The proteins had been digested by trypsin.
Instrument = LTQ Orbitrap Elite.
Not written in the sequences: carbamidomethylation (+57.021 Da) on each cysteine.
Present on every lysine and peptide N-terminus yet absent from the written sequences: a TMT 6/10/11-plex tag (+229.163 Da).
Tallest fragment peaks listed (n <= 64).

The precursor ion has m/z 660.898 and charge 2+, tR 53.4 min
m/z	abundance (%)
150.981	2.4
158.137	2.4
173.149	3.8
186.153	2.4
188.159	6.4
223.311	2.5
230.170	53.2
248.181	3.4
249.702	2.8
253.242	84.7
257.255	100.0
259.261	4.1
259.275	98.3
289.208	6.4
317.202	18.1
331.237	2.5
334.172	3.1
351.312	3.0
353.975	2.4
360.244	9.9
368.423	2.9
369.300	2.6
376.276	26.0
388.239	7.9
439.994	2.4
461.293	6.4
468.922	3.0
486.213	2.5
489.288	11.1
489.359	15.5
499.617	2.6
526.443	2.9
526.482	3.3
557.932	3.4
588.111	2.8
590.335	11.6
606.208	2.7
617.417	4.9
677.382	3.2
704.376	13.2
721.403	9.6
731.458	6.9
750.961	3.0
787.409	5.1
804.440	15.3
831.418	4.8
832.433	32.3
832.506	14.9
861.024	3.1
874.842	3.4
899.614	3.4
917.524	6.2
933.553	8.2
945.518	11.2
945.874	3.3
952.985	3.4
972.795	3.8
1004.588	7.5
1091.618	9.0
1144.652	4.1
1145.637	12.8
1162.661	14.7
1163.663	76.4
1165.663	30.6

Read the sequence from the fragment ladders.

The precursor ion at m/z 660.898 carries charge 2+, so its neutral mass is 1319.781 Da.

y ladder from the C-terminus, baseline water + proton = 19.018:
y1 376.276: +357.258 = K(+229.16)
y2 489.359: +113.083 = L/I
y3 617.417: +128.058 = Q
y4 731.458: +114.041 = N
y5 832.506: +101.048 = T
y6 933.553: +101.047 = T
y7 1004.588: +71.035 = A
Intact peptide (MH+) less the final y ion: 316.20 = S with the terminal +229.16

b series | from N-terminus | start H+ (1.007):
b1 317.202: +316.195 = S with the terminal +229.16
b2 388.239: +71.037 = A
b3 489.288: +101.049 = T
b4 590.335: +101.047 = T
b5 704.376: +114.041 = N
b6 832.433: +128.057 = Q
b7 945.518: +113.085 = L/I
Gap from the last b ion to MH+ - H2O: 357.26 = K(+229.16)

SATTNQIK matches; calculated mass 1319.781 Da. The masses do not tell L from I, so that choice is not read from the ladders.

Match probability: 99%
Ion assignments:
230.170	intact tag
289.208	a1
317.202	b1
360.244	a2
376.276	y1
388.239	b2
461.293	a3
489.288	b3
489.359	y2
590.335	b4
617.417	y3
704.376	b5
731.458	y4
804.440	a6
832.433	b6
832.506	y5
917.524	a7
933.553	y6
945.518	b7
1004.588	y7